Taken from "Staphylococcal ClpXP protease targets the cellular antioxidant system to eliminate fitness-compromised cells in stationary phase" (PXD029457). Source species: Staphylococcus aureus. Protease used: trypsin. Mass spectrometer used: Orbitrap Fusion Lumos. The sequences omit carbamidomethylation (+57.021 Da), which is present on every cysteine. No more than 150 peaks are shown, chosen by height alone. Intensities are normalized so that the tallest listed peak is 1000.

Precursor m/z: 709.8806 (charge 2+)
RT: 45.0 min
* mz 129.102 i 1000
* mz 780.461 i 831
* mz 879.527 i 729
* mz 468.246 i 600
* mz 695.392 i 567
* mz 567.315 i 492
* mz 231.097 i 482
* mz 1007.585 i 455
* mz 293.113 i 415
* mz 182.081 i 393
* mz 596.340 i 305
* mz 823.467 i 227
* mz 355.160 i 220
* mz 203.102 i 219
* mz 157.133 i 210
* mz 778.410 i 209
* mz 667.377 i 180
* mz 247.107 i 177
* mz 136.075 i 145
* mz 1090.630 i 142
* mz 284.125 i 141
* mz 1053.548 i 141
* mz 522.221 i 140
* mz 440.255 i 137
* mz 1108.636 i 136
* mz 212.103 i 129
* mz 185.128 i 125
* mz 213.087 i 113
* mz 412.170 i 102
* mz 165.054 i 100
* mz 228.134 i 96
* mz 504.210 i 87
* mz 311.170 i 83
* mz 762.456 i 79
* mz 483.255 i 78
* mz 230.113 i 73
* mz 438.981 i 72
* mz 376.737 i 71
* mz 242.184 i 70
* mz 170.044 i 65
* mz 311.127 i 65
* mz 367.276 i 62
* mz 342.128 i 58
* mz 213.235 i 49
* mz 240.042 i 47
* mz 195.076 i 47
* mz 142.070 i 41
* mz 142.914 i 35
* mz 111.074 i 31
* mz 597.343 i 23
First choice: ALKPGEALVQTEY (0.99)
Modified residues: none
Calculated mass: 1417.7453 Da
Share of listed intensity explained: 68%
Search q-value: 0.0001
Protein: Alcohol dehydrogenase (adh, Q99W07)
Protein positions: 21-33
Taxon: Staphylococcus aureus
Ions assigned:
182.08,y(1) +Y
311.13,y(2) +E
412.17,y(3) +T
185.13,b(2) +AL
596.34,b(6)
667.38,b(7) +A
780.46,b(8) +L
879.53,b(9) +V
1007.59,b(10) +Q
1108.64,b(11) +T
293.11,y(2)-H2O
522.22,y(4)-H2O
762.46,b(8)-H2O
1090.63,b(11)-H2O
157.13,a(2)
203.10,int. TE-CO
212.10,int. QT-H2O
213.09,int. TE-H2O
228.13,int. VQ
230.11,int. QT
231.10,int. TE
242.18,int. LK
284.13,int. PGE
355.16,int. PGEA
468.25,int. PGEAL
567.32,int. PGEALV
136.08,imm(Y)
597.34,b(6)+i